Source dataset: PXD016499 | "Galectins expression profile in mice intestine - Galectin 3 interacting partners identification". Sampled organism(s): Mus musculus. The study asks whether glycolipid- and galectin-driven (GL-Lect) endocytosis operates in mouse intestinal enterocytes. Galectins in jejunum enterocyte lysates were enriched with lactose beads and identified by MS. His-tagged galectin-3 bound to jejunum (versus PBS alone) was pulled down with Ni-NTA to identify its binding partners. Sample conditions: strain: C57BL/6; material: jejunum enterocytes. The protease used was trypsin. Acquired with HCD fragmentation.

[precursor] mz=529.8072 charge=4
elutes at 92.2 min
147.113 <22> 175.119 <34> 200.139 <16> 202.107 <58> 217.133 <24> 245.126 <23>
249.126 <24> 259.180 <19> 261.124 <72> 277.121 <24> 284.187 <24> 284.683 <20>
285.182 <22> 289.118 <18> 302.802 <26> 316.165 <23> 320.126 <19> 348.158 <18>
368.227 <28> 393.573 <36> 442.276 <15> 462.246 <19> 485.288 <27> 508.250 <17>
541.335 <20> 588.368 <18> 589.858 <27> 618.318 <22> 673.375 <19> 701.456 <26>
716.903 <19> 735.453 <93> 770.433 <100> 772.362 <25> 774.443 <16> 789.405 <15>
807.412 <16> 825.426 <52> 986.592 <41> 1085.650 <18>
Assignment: [+42.0106]-AGVHTFLGIPFAKPPVGPLR
Probability: 30%
Other possibilities: another sequence or form, probability 70%
Identified fragments: y1 = 175.12, internal-PFA = 316.17, y7++ = 368.23, y11+++ = 393.57, y4 = 442.28, b5 = 508.25, y11++ = 589.86, y7 = 735.45, b8-H2O = 807.41, b8 = 825.43